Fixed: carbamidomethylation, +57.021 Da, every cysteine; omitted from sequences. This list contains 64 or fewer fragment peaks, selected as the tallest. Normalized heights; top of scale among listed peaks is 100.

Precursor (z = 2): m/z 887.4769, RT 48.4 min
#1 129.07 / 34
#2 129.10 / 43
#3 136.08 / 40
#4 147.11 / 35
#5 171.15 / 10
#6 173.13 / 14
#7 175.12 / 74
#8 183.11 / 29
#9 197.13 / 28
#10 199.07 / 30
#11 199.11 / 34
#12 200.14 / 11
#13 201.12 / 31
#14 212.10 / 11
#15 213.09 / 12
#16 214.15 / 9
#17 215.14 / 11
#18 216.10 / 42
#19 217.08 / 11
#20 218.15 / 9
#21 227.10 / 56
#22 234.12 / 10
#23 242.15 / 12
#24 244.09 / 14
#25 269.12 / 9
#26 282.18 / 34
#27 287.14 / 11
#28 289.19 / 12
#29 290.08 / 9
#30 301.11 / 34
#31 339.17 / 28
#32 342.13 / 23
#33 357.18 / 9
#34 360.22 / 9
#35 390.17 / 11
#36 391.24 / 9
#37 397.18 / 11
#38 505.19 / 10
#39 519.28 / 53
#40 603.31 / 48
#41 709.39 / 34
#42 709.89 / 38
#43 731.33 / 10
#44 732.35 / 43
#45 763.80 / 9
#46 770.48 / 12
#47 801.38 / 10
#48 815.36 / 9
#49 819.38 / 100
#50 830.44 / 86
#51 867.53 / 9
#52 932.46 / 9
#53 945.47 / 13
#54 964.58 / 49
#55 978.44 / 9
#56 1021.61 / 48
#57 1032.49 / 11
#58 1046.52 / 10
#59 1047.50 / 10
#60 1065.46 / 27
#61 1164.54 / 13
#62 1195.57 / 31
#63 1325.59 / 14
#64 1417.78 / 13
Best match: QLDPGGGQGPPPVTLAAAK
Estimated confidence: 99%
Other contenders: none
Modifications: none | Elemental formula: C78H128N22O25 | Theoretical neutral mass: 1772.9421 Da | Precursor error: -1.6 ppm | Matched intensity: 28% | Protein match: Integrin alpha-3 (ITGA3, P26006) | Residues: 876-894 | Precursor neutral mass: 1772.939 Da | Order not fixed by the main ion series: Q1-L2, P4-Q8, P12-L15
Fragment matches:
mz,ion
129.10,y1-18
147.11,y1
200.14,y2-18
201.12,y2-17
212.10,PGG internal
214.15,a2
218.15,y2
242.15,b2
269.12,PGGG internal
289.19,y3
339.17,b3-18
357.18,b3
360.22,y4
391.24,PPPV internal
709.39,y16(2+)
709.89,y16(2+) M+1
770.48,y8
867.53,y9
964.58,y10
1021.61,y11
1417.78,y16
Likely co-fragmented peptide: ADNFEYSDPVDGSISR (2+), giving y1 175.12, b3 301.11, y8 830.44, y9 945.47, y10 1032.49

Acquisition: Organism: Homo sapiens. Recorded for this sample: strain: SW1710; material: cultured cells; genotype: empty vector control; health: urothelial carcinoma; medium: DMEM GlutaMAX with 10% fetal calf serum. The protein sample was treated with trypsin for digestion. Recorded with HCD fragmentation (instrument: Q Exactive).